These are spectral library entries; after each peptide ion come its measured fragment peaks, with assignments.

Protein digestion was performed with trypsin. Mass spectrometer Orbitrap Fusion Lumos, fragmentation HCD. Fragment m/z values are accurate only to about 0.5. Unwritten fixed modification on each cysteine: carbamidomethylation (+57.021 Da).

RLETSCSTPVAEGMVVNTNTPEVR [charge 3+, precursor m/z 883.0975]
169.0	156	?
175.2	176	y1
214.1	139	?
257.1	312	?
258.1	133	?
268.2	180	?
328.2	205	?
397.3	151	?
454.3	217	?
459.2	385	?
476.3	180	?
488.5	148	?
500.3	429	y4 or b4
507.9	220	?
592.5	155	?
601.8	380	b11^2
629.2	132	?
666.5	154	b12^2
671.2	149	?
688.4	739	?
689.6	148	?
695.0	718	b13^2
695.8	205	?
715.4	349	y6
742.1	157	?
775.4	608	?
816.4	439	y7
817.5	157	y7 isotope
846.4	598	?
858.5	174	?
864.4	212	?
885.3	207	?
907.4	160	?
913.5	336	y8-NH3
917.4	140	b8-H2O
930.5	999	y8
931.5	280	y8 isotope
935.5	752	b8
936.6	278	b8 isotope
1009.4	219	?
1012.6	182	y9-NH3
1029.6	969	y9
1030.6	499	y9 isotope
1066.6	572	?
1128.6	454	y10
1129.7	219	y10 isotope
1131.6	535	b10
1132.6	213	b10 isotope
1168.8	189	?
1169.6	872	?
1174.6	160	a11
1202.7	425	b11
1282.7	576	?
1316.7	454	y12
1317.7	164	y12 isotope
1331.7	150	b12
1388.7	444	b13
1389.6	174	b13 isotope
1411.7	559	?
1491.7	155	?
1516.8	161	y14
1519.6	242	?
1520.7	254	?
1521.6	145	?
Estimated confidence: 99%